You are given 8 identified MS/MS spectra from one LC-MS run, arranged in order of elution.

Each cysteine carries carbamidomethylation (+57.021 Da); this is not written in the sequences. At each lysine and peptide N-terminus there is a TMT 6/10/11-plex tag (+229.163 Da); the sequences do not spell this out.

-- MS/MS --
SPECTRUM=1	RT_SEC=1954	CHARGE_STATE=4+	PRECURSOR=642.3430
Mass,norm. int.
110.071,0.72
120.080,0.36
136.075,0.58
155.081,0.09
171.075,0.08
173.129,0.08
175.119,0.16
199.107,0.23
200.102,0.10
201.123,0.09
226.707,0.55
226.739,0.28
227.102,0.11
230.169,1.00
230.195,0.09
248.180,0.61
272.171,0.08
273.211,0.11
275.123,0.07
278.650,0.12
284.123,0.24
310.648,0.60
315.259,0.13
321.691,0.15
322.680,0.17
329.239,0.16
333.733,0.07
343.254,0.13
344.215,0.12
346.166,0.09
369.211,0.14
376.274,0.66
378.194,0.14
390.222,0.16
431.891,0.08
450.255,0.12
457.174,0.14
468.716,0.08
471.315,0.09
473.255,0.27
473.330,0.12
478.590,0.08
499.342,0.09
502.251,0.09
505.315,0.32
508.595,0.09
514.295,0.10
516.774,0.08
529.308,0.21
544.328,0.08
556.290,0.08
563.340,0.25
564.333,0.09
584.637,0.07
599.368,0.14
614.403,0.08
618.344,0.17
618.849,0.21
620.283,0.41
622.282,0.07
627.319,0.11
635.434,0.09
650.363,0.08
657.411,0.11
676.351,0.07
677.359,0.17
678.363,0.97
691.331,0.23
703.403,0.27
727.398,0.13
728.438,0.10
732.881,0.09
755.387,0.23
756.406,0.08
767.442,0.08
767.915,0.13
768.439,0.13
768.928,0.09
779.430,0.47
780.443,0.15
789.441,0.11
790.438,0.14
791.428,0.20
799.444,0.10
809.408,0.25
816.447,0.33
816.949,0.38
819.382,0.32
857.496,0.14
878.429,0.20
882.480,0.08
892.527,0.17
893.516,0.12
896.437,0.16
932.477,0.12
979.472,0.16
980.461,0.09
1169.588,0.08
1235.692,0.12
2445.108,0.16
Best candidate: NEM[Oxidation]AQLPEGITELLHHEK at M+3, probability 99%
Mods: oxidation on M3 | Chemical formula: C106[13C]8H185N27[15N]2O35S | Bonds covered: 15 of 17 | Measured neutral mass: 2565.343 Da (M+3 peak)
Identified fragments: y1+ 376.274; y2+ 505.315; y3++ 321.691; y4+ 779.430; y4++ 390.222; y5+ 892.527; y8+ 1235.692; y8++ 618.344; y9+++ 450.255; y10++ 703.403; y11++ 767.915; y12++ 816.447; b1+ 344.215; b2+ 473.255; b3+ 620.283; b4+ 691.331; b5+ 819.382; b6+ 932.477; b3-CH4SO+ 556.290; b4-CH4SO+ 627.319; b5-CH4SO+ 755.387; PEG internal 284.123; imm H 110.071; tag ion 230.169; y8++ isotope 618.849; y4+ isotope 780.443; y12++ isotope 816.949; y5+ isotope 893.516

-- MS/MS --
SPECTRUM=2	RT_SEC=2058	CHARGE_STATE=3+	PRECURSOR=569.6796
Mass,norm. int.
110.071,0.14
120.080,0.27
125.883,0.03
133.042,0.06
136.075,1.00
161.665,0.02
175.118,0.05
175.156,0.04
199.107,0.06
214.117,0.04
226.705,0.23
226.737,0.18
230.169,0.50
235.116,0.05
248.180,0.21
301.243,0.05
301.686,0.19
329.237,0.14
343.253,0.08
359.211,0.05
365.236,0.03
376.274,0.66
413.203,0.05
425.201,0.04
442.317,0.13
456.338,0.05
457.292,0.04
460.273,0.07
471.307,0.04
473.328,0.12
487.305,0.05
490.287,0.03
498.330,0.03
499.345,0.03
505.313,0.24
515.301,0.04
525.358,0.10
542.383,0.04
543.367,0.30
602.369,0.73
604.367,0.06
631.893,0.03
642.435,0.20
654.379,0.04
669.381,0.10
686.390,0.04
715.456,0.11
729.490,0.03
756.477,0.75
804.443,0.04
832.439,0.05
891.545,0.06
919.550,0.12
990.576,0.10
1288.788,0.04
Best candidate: VLTVNYALPEK at M+2, probability 99%
Mods: only the fixed ones | Chemical formula: C74[13C]8H135N15[15N]2O21 | Bonds covered: 10 of 10 | Measured neutral mass: 1706.017 Da (M+2 peak)
Identified fragments: y1+ 376.274; y2+ 505.313; y3+ 602.369; y3++ 301.686; y4+ 715.456; b1+ 329.237; b2+ 442.317; b3+ 543.367; b4+ 642.435; b5+ 756.477; b6+ 919.550; b7+ 990.576; y2-H2O+ 487.305; b3-H2O+ 525.358; a1+ 301.243; a6+ 891.545; VN internal 214.117; imm Y 136.075; tag ion 230.169

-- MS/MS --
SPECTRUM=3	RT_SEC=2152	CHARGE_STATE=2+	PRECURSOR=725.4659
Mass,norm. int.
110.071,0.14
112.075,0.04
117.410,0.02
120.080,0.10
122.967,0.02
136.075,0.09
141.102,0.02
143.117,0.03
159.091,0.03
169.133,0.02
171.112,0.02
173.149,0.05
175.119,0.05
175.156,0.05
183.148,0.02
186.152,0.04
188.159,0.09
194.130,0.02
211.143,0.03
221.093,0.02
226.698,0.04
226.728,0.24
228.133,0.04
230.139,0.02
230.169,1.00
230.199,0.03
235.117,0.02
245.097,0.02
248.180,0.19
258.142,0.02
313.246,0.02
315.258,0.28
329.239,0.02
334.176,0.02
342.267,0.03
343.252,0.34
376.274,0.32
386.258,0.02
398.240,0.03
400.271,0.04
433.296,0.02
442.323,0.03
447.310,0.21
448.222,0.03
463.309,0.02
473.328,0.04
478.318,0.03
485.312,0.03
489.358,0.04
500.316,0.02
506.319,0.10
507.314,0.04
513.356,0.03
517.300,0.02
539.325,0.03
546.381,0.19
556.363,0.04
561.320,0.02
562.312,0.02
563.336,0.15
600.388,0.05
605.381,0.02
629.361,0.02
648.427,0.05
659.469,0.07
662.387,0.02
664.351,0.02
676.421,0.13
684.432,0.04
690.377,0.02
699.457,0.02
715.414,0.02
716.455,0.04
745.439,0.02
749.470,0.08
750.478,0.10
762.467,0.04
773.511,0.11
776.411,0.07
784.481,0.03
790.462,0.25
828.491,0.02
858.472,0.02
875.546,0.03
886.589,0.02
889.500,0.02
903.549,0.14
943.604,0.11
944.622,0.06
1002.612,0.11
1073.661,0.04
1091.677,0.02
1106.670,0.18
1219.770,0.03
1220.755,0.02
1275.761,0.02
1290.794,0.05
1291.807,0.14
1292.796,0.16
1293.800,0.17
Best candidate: IYGLNIVAK at M+1, probability 99%
Mods: only the fixed ones | Chemical formula: C63[13C]8H119N13[15N]2O16 | Bonds covered: 8 of 8 | Measured neutral mass: 1448.917 Da (M+1 peak)
Identified fragments: y1+ 376.274; y2+ 447.310; y3+ 546.381; y4+ 659.469; y5+ 773.511; y6+ 886.589; y7+ 943.604; y8+ 1106.670; b1+ 343.252; b2+ 506.319; b3+ 563.336; b4+ 676.421; b5+ 790.462; b6+ 903.549; b7+ 1002.612; b8+ 1073.661; a1+ 315.258; a2+ 478.318; a4+ 648.427; a5+ 762.467; a6+ 875.546; parent-NH3++ 716.455; YGL internal 334.176; GLNI internal 398.240; YGLN internal 448.222; imm Y 136.075; tag ion 230.169; b2+ isotope 507.314; y7+ isotope 944.622

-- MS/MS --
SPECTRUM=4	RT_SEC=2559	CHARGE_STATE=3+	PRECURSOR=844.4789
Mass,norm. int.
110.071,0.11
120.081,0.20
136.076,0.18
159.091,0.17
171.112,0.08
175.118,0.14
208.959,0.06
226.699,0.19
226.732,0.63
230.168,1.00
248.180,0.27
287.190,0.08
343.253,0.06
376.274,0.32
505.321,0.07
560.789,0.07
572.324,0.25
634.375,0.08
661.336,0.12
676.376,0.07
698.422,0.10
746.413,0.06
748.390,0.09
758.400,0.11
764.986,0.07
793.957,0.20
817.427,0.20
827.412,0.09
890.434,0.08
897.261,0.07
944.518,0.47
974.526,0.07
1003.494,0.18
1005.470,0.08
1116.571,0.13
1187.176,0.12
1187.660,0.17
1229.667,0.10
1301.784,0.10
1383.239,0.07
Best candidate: GLGDWMNIIKPVNEEK at M+1, probability 99%
Mods: only the fixed ones | Chemical formula: C106[13C]12H191N24[15N]3O31S | Bonds covered: 11 of 15 | Measured neutral mass: 2530.415 Da (M+1 peak)
Identified fragments: y1+ 376.274; y2+ 505.321; y3+ 634.375; y4+ 748.390; y6+ 944.518; y7+ 1301.784; b1+ 287.190; b4+ 572.324; b5+ 758.400; b7+ 1003.494; b8+ 1116.571; b9+ 1229.667; b10++ 793.957; imm W 159.091; tag ion 230.168

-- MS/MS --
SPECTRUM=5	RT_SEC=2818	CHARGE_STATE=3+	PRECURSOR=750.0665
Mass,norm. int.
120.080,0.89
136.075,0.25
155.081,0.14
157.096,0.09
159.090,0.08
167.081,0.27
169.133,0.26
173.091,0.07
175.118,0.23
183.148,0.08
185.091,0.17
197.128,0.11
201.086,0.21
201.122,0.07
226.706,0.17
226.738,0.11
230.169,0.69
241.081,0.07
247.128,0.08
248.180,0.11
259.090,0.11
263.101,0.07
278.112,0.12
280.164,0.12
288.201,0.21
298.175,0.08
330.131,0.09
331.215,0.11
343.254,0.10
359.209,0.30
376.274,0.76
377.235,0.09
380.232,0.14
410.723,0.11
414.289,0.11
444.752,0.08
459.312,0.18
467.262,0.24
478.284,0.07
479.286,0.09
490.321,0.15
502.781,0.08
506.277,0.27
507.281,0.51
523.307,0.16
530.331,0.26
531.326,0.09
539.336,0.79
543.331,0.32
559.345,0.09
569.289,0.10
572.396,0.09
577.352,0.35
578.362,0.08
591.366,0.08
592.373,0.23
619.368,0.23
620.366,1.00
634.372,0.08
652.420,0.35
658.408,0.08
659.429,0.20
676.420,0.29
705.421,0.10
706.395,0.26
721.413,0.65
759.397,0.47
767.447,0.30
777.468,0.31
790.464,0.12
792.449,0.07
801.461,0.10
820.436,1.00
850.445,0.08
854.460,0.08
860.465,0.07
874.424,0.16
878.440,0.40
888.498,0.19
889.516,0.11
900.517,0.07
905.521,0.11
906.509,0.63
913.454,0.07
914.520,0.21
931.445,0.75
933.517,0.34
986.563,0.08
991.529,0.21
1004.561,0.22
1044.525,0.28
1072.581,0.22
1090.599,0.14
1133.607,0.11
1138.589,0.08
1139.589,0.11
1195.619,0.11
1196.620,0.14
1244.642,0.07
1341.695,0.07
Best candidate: FLSVTEPSLLGDGGDLEIR at M+1, probability 90%
Mods: only the fixed ones | Chemical formula: C97[13C]4H164N23[15N]O33 | Bonds covered: 15 of 18 | Measured neutral mass: 2247.178 Da (M+1 peak)
Identified fragments: y1+ 175.118; y2+ 288.201; y4+ 530.331; y7+ 759.397; y8+ 874.424; y9+ 931.445; y10+ 1044.525; y12+ 1244.642; y13+ 1341.695; b1+ 377.235; b2+ 490.321; b3+ 577.352; b4+ 676.420; b5+ 777.468; b6+ 906.509; b8+ 1090.599; b3-H2O+ 559.345; b4-H2O+ 658.408; b6-H2O+ 888.498; b8-H2O+ 1072.581; PSL-H2O internal 280.164; PSL internal 298.175; imm F 120.080; tag ion 230.169; y4+ isotope 531.326; b3+ isotope 578.362; b6-H2O+ isotope 889.516

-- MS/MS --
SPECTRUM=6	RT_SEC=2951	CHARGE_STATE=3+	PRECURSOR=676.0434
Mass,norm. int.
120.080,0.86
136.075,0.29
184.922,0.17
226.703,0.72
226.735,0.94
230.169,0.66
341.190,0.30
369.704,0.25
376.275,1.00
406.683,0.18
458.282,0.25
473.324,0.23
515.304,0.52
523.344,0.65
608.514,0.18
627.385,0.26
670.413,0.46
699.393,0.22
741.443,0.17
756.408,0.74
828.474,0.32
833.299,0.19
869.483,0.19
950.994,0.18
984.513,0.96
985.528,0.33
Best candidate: DLGPSGLDLTSAFFK, probability 99%
Mods: only the fixed ones | Chemical formula: C88[13C]8H150N18[15N]2O27 | Precursor mass error: -5.2 ppm | Bonds covered: 11 of 14 | Measured neutral mass: 2025.108 Da
Identified fragments: y1+ 376.275; y2+ 523.344; y3+ 670.413; y4+ 741.443; y5+ 828.474; b2+ 458.282; b3+ 515.304; b5+ 699.393; b6+ 756.408; b7+ 869.483; b8+ 984.513; imm F 120.080; tag ion 230.169; b8+ isotope 985.528

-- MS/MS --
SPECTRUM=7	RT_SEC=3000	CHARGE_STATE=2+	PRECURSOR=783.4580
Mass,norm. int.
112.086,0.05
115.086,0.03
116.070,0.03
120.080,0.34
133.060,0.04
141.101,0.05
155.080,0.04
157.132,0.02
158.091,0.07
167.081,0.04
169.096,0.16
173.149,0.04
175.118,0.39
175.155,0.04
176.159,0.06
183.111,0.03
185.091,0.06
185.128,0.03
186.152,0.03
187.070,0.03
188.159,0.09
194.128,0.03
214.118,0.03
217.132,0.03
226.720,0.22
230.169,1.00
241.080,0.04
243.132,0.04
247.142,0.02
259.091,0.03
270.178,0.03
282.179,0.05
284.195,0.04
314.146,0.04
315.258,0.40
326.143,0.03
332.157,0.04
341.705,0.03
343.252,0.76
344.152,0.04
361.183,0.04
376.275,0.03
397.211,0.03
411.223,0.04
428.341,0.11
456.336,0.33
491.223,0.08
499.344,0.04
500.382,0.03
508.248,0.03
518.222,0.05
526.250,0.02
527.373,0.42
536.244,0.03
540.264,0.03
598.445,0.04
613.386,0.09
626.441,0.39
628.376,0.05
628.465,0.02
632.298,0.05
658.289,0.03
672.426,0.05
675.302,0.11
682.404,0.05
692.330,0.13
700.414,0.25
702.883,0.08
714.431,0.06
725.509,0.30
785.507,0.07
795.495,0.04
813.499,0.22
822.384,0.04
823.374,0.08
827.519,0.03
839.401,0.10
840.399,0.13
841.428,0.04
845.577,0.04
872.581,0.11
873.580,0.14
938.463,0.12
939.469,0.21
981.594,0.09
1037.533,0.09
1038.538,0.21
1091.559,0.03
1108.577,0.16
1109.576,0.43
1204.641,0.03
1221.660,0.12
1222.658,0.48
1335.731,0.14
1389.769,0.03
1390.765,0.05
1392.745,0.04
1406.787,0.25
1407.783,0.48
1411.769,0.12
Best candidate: LIAVVFPSFGER at M+2, probability 99%
Mods: only the fixed ones | Chemical formula: C72[13C]4H119N16[15N]O18 | Bonds covered: 9 of 11 | Measured neutral mass: 1564.901 Da (M+2 peak)
Identified fragments: y1+ 175.118; y3+ 361.183; y4+ 508.248; y6+ 692.330; y7+ 839.401; y8+ 938.463; y9+ 1037.533; y10+ 1108.577; y11+ 1221.660; b1+ 343.252; b2+ 456.336; b3+ 527.373; b4+ 626.441; b5+ 725.509; b6+ 872.581; y1-NH3+ 158.091; y3-NH3+ 344.152; y4-NH3+ 491.223; y6-NH3+ 675.302; y7-NH3+ 822.384; y10-NH3+ 1091.559; y11-NH3+ 1204.641; a1+ 315.258; a2+ 428.341; a4+ 598.445; IA-CO internal 157.132; PS-H2O internal 167.081; PS internal 185.091; IA internal 185.128; GE internal 187.070; VF internal 247.142; AVV internal 270.178; IAV internal 284.195; FPS-H2O internal 314.146; FPS internal 332.157; PSFGE internal 518.222; imm R-NH3 112.086; imm F 120.080; tag ion 230.169; y7-NH3+ isotope 823.374; y7+ isotope 840.399; b6+ isotope 873.580; y8+ isotope 939.469; y9+ isotope 1038.538; y10+ isotope 1109.576; y11+ isotope 1222.658

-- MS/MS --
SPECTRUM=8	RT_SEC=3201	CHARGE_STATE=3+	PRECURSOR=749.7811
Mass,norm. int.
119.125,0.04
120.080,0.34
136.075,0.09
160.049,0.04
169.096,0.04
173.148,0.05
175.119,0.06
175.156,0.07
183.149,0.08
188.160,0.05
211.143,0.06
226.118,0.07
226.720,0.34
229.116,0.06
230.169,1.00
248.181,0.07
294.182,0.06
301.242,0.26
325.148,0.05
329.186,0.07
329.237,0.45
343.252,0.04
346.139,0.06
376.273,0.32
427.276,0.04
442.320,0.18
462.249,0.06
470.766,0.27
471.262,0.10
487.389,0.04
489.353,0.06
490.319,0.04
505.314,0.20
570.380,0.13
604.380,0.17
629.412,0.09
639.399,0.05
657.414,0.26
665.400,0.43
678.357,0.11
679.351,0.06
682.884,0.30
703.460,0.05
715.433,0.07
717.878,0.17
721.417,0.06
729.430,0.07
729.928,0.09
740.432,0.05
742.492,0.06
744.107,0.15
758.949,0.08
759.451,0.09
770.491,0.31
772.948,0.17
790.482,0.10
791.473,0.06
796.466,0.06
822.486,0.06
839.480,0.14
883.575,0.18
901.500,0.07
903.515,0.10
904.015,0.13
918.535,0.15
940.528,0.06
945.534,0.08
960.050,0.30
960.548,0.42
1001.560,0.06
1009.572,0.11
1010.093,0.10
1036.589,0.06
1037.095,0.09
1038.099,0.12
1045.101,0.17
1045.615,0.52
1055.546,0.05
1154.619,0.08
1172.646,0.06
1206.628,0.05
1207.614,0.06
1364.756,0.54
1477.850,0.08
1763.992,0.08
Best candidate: VLQSLIPIVDQSVVEK + a sodium ion in place of a proton (+21.982 Da) (site open), probability 90%
Measured neutral mass: 2246.321 Da
Identified fragments: y1+ 376.273; y2+ 505.314; y3+ 604.380; y4+ 703.460; y5+ 790.482; y6+ 918.535; y7+ 1055.546; y8+ 1154.619; y10+ 1364.756; y10++ 682.884; y11+ 1477.850; y13++ 839.480; y14++ 903.515; y15++ 960.050; b1+ 329.237; b2+ 442.320; b3+ 570.380; b4+ 657.414; b5+ 770.491; b6+ 883.575; y3-NH3++ 294.182; y6-NH3+ 901.500; b4-H2O+ 639.399; a1+ 301.242; a4+ 629.412; a5+ 742.492; parent-NH3+++ 744.107; LQS internal 329.186; tag ion 230.169; y5+ isotope 791.473; y14++ isotope 904.015; y15++ isotope 960.548

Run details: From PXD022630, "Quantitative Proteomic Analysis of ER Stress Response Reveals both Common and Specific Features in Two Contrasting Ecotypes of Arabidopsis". This one is from Arabidopsis thaliana. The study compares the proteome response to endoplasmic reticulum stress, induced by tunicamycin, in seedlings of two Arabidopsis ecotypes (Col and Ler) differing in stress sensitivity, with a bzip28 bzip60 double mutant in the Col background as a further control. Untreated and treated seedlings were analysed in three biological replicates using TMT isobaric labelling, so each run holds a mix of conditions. Sample conditions: material: whole seedlings. The digest was prepared with trypsin. The instrument in this experiment was Q Exactive; ions were fragmented by HCD.